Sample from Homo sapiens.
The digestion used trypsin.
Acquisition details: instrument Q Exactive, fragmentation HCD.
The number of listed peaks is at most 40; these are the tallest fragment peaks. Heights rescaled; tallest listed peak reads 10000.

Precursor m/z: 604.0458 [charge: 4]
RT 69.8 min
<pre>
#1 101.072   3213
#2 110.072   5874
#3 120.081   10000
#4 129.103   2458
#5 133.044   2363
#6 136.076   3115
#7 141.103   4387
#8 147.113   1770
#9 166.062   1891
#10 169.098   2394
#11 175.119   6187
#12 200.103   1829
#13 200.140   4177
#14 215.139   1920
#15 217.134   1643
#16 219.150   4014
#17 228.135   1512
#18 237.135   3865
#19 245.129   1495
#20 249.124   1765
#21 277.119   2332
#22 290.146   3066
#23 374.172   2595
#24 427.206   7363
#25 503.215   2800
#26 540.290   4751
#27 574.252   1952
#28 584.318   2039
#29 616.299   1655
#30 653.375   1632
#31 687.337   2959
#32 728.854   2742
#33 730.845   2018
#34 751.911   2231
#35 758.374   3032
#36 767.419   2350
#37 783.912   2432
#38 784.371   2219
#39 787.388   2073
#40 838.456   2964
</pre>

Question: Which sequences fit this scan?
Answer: {"APFEEIAAQC[+57.0215]ESK[+114.0429]ANLLHDR": 0.99}

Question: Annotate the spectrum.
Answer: y1+ = 175.119 | y2+ = 290.146 | y3+ = 427.206 | y4+ = 540.290 | y5+ = 653.375 | y6+ = 767.419 | y7+ = 838.456 | y9++ = 584.318 | y11++ = 728.854 | b2+ = 169.098 | b5+ = 574.252 | b6+ = 687.337 | b7+ = 758.374 | y12-NH3++ = 784.371 | a2+ = 141.103 | internal-AQ = 200.103 | internal-NL-CO = 200.140 | internal-PF-CO = 217.134 | internal-NL = 228.135 | internal-PF = 245.129 | internal-FE-CO = 249.124 | internal-FE = 277.119 | internal-PFE = 374.172 | internal-PFEE = 503.215 | internal-PFEEI = 616.299 | imm(Q) = 101.072 | imm(H) = 110.072 | imm(F) = 120.081 | imm(C(cam)) = 133.044

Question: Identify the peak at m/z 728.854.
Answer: That peak, m/z 728.854, is y11++: the last 11 residues (CESKANLLHDR), charge 2+.

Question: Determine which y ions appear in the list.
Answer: y1, y2, y3, y4, y5, y6, y7, y9 and y11.